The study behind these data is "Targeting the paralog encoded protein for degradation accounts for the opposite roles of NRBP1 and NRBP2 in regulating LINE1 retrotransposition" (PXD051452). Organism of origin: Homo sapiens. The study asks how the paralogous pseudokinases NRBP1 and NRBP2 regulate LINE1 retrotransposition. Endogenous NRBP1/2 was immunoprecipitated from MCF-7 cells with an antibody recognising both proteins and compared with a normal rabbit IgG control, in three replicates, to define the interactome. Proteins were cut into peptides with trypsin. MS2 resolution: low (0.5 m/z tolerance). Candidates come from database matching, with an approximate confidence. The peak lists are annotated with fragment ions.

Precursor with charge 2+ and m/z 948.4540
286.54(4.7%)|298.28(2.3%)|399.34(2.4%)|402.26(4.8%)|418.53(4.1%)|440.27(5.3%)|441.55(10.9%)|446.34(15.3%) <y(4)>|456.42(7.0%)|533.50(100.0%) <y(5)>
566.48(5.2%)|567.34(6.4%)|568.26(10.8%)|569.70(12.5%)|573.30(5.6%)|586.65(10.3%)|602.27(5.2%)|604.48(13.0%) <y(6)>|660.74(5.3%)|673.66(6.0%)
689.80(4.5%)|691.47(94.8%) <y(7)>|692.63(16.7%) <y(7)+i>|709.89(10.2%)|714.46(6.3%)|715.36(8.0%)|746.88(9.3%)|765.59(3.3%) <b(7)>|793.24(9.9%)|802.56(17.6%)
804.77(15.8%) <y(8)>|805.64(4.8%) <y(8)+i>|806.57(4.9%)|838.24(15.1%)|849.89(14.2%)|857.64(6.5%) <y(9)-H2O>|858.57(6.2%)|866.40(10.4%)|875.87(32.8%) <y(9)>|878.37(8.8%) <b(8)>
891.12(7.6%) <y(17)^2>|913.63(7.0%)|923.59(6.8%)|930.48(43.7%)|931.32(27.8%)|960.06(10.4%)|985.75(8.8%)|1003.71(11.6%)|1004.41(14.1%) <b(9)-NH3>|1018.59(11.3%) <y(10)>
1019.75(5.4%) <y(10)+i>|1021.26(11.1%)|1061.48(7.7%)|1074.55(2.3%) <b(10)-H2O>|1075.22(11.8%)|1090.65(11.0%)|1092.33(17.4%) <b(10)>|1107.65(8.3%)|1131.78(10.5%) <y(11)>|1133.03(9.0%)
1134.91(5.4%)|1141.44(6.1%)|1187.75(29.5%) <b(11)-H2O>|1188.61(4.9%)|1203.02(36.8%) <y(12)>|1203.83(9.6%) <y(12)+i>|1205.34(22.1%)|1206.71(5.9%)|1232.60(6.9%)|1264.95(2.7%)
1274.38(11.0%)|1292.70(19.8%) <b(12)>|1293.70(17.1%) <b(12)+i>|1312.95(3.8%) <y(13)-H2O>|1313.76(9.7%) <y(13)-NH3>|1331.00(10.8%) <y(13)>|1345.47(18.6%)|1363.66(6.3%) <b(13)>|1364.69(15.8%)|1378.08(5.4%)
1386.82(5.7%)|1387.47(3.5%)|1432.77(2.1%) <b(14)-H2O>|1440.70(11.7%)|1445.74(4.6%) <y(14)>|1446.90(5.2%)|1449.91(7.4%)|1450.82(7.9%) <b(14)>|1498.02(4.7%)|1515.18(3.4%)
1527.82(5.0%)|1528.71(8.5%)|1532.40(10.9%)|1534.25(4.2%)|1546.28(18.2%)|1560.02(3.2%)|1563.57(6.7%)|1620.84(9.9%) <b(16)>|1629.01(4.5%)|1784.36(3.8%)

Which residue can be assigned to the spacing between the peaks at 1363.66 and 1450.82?
Gap 87.16: serine (S), residue mass 87.03.

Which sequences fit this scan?
DTM[+15.9949]SDQALE[+14.0157]ALSASLGTR [highly likely, 90%]

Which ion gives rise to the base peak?
m/z: 533.50 | Ion: y(5) | Description: the last 5 residues (SLGTR), charge 1+

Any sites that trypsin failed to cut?
No.

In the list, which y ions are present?
y4, y5, y6, y7, y8, y9, y10, y11, y12, y13, y14 and y17.

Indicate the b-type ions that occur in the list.
b7, b8, b10, b12, b13, b14 and b16.